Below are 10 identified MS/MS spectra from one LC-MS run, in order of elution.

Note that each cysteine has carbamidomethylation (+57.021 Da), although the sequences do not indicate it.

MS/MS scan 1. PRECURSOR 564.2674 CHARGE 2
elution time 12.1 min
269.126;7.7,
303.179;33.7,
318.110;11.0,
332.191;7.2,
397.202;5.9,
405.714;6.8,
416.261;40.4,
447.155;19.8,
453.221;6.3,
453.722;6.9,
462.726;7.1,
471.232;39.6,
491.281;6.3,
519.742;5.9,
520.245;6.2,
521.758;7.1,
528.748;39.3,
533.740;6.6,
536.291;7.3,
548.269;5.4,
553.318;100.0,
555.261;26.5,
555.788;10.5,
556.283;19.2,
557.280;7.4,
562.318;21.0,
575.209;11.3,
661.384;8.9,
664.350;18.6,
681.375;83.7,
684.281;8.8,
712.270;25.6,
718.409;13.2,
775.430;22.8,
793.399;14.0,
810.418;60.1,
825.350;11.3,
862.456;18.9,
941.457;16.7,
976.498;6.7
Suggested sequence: ADMEQHIQR, 99%
PTMs: none
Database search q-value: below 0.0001
Interpreted peaks: 303.18 y2; 416.26 y3; 553.32 y4; 681.38 y5; 810.42 y6; 405.71 y6^2+; 941.46 y7; 471.23 y7^2+; 528.75 y8^2+; 318.11 b3; 447.16 b4; 575.21 b5; 712.27 b6; 825.35 b7; 536.29 y4-NH3; 664.35 y5-NH3; 793.40 y6-NH3; 397.20 y6-NH3^2+; 462.73 y7-NH3^2+; 519.74 y8-H2O^2+; 555.26 precursor-H2O^2+; 520.25 y8-H2O^2+ M+1

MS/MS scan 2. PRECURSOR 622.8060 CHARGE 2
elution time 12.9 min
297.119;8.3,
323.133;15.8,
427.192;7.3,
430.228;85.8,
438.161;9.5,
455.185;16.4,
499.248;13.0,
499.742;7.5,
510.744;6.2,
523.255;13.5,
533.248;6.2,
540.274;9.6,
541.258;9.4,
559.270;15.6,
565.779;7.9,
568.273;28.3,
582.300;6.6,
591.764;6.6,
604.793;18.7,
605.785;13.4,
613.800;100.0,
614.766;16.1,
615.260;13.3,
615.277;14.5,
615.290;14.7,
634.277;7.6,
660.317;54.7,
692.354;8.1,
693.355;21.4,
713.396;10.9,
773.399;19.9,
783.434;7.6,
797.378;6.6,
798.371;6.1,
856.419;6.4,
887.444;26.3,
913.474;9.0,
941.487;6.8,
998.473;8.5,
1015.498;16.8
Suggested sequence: QTQNITEPGEK, 99%
PTMs: none
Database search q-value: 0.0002
Interpreted peaks: 430.23 y4; 559.27 y5; 660.32 y6; 773.40 y7; 887.44 y8; 1015.50 y9; 541.26 y5-H2O; 998.47 y9-NH3; 499.25 y9-H2O^2+; 499.74 y9-NH3^2+; 455.19 b4-NH3; 568.27 b5-NH3; 797.38 b7-H2O; 613.80 precursor-H2O^2+

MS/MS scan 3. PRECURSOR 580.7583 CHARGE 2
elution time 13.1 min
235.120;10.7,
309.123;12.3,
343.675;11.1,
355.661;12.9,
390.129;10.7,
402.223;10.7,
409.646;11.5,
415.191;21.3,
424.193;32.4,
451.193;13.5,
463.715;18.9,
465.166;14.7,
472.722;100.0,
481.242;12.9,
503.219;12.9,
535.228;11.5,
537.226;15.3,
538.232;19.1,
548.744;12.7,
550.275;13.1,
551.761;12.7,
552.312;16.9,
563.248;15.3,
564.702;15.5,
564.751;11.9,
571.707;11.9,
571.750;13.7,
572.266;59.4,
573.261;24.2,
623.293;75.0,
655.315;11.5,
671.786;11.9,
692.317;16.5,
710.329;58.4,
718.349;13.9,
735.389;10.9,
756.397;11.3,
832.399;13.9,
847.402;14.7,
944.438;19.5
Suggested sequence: TDPHSPGMYR, 90%
PTMs: none
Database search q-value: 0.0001
Interpreted peaks: 623.29 y5; 710.33 y6; 847.40 y7; 424.19 y7^2+; 944.44 y8; 472.72 y8^2+; 451.19 b4; 538.23 b5; 692.32 y6-H2O; 415.19 y7-H2O^2+; 463.72 y8-H2O^2+; 571.75 precursor-H2O^2+; 235.12 internal PH

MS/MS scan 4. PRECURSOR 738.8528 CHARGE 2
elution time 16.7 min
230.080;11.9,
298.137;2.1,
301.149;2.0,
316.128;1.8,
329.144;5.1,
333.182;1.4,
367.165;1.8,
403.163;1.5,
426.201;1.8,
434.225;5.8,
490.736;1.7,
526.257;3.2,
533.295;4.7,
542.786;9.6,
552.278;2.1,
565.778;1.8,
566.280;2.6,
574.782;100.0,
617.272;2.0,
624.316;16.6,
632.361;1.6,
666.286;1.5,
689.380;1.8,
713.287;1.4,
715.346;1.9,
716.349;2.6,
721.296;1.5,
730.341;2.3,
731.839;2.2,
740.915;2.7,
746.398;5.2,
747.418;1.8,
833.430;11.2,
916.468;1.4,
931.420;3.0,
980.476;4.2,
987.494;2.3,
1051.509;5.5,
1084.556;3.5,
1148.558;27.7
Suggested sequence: DNVPAM[Oxidation]SGGVVTDAK, 99%
PTMs: oxidation on M6
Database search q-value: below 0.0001
Interpreted peaks: 333.18 y3; 434.23 y4; 533.30 y5; 632.36 y6; 689.38 y7; 746.40 y8; 833.43 y9; 980.48 y10; 490.74 y10^2+; 1051.51 y11; 526.26 y11^2+; 1148.56 y12; 574.78 y12^2+; 624.32 y13^2+; 230.08 b2; 329.14 b3; 426.20 b4; 916.47 y10-CH4SO; 1084.56 y12-CH4SO; 542.79 y12-CH4SO^2+; 565.78 y12-H2O^2+; 566.28 y12-NH3^2+; 713.29 b7-H2O; 301.15 a3; 730.34 precursor-NH3^2+; 403.16 internal PAM[Oxidation]S

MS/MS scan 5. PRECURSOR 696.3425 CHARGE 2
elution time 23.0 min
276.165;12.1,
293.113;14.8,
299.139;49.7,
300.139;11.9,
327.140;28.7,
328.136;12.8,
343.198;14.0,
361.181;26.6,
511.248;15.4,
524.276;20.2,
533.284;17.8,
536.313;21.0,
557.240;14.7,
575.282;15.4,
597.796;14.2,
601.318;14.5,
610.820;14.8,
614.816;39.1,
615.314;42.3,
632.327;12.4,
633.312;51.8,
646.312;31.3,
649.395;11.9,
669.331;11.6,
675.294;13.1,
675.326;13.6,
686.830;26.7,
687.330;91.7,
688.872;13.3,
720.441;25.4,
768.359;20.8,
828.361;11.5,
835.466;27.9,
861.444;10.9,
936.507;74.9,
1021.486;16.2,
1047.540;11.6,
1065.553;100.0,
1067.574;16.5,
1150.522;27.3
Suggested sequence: YYETDAINFKK, 99%
PTMs: none
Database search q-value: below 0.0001
Interpreted peaks: 536.31 y4; 649.40 y5; 720.44 y6; 835.47 y7; 936.51 y8; 1065.55 y9; 533.28 y9^2+; 614.82 y10^2+; 327.14 b2; 1047.54 y9-H2O; 524.28 y9-H2O^2+; 299.14 a2; 687.33 precursor-H2O^2+; 293.11 internal YE; 615.31 y10^2+ M+1

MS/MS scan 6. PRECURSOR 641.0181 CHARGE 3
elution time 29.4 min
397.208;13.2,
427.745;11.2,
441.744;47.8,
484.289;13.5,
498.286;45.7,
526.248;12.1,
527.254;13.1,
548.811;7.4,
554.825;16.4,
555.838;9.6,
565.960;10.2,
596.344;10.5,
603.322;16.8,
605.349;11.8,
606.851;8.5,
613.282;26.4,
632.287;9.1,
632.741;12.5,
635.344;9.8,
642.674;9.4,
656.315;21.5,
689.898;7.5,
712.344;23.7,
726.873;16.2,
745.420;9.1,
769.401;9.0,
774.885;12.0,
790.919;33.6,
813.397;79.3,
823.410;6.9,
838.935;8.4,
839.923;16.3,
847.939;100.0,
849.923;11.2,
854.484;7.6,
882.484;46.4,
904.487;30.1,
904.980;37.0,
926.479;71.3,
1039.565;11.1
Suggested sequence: IINKFEHIITVSEYSK, 99%
PTMs: none
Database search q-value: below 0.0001
Interpreted peaks: 397.21 y3; 526.25 y4; 613.28 y5; 712.34 y6; 813.40 y7; 926.48 y8; 1039.57 y9; 726.87 y12^2+; 790.92 y13^2+; 847.94 y14^2+; 904.49 y15^2+; 603.32 y15^3+; 745.42 b6; 882.48 b7; 441.74 b7^2+; 498.29 b8^2+; 554.83 b9^2+; 605.35 b10^2+; 838.94 y14-H2O^2+; 596.34 b10-H2O^2+; 689.90 b12-NH3^2+; 854.48 a7; 635.34 precursor-NH3^3+; 904.98 y15^2+ M+1

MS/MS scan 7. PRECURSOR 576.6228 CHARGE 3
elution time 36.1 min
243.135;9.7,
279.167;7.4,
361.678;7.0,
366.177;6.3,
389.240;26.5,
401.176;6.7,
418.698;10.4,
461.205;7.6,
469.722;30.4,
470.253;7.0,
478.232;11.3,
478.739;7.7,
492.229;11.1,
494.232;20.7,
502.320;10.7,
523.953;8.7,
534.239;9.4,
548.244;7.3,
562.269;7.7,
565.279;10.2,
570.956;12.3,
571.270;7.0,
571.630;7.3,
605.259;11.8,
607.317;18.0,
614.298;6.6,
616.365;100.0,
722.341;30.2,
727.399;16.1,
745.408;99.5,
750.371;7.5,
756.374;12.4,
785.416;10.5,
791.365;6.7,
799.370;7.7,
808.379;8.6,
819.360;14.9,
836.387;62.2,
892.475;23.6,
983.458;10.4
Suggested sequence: LQHDLDNFENILEK, 99%
PTMs: none
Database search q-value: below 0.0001
Interpreted peaks: 389.24 y3; 502.32 y4; 616.37 y5; 745.41 y6; 892.48 y7; 494.23 b4; 607.32 b5; 722.34 b6; 361.68 b6^2+; 836.39 b7; 418.70 b7^2+; 983.46 b8; 492.23 b8^2+; 791.37 b13^2+; 727.40 y6-H2O; 799.37 y13-NH3^2+; 819.36 b7-NH3; 548.24 b9-NH3^2+; 605.26 b10-NH3^2+; 570.96 precursor-NH3^3+; 243.14 internal LE; 366.18 internal HDL

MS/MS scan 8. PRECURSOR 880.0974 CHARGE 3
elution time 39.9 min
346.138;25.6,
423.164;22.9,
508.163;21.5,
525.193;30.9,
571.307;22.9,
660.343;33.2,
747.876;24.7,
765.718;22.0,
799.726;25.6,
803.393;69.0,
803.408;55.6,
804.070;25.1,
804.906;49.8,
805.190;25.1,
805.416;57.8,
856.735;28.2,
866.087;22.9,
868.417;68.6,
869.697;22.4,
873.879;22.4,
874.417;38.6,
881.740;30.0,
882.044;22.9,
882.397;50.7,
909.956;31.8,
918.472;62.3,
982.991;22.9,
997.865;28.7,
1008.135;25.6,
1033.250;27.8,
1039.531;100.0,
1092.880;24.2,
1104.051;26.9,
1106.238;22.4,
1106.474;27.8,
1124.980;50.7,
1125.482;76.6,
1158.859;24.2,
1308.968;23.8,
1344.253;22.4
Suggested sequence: ETNSELENINWISTHDLQEPLR, 90%
PTMs: none
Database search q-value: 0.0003
Interpreted peaks: 804.91 y13^2+; 918.47 y15^2+; 982.99 y16^2+; 1039.53 y17^2+; 1104.05 y18^2+; 803.39 y20^3+; 909.96 y15-NH3^2+; 874.42 precursor-NH3^3+

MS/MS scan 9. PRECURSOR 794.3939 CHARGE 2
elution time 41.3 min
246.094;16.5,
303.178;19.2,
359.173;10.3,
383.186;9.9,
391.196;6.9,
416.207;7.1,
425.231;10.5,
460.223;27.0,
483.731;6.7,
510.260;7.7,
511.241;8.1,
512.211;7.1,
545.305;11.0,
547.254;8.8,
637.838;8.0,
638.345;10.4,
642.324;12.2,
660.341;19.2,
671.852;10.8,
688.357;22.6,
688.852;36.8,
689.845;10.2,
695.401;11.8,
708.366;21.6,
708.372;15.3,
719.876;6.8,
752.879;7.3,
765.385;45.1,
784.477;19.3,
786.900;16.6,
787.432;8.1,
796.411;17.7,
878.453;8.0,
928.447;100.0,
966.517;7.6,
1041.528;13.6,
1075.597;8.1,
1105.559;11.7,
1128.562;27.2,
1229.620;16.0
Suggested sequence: MNLTSIYGYIEQR, 99%
PTMs: none
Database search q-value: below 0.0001
Interpreted peaks: 303.18 y2; 545.31 y4; 708.37 y5; 765.39 y6; 928.45 y7; 1041.53 y8; 1128.56 y9; 1229.62 y10; 671.85 y11^2+; 246.09 b2; 359.17 b3; 460.22 b4; 547.25 b5; 660.34 b6; 719.88 y12-H2O^2+; 642.32 b6-H2O

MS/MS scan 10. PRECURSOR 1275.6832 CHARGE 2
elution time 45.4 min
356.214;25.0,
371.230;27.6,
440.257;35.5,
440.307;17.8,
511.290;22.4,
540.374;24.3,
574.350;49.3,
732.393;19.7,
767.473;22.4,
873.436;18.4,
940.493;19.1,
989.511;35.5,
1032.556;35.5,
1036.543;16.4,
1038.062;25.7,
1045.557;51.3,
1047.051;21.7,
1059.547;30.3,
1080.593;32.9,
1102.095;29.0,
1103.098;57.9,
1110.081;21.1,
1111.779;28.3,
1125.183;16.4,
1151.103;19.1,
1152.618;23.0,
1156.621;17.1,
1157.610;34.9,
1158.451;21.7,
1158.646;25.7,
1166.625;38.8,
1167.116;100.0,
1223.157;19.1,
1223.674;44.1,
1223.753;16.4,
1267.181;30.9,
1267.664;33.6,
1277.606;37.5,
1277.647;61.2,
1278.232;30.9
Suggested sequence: ITTVNSIEDLASLDKYNVLLEIS, 90%
PTMs: none
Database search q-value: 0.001
Interpreted peaks: 574.35 y5; 1157.61 b11; 1045.56 b19^2+; 1102.10 b20^2+; 1166.63 b21^2+; 1223.16 b22^2+; 1059.55 y19-H2O^2+; 511.29 b5-H2O; 873.44 b16-H2O^2+; 1036.54 b19-H2O^2+; 1267.18 precursor-NH3^2+

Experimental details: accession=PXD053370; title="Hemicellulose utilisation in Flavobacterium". Material from Flavobacterium sp. F52 was analysed. The sample: strain: DSM2064 (UW101); material: whole cells; medium: minimal A medium with xyloglucan. Digested with trypsin. Acquisition was done on Orbitrap Fusion.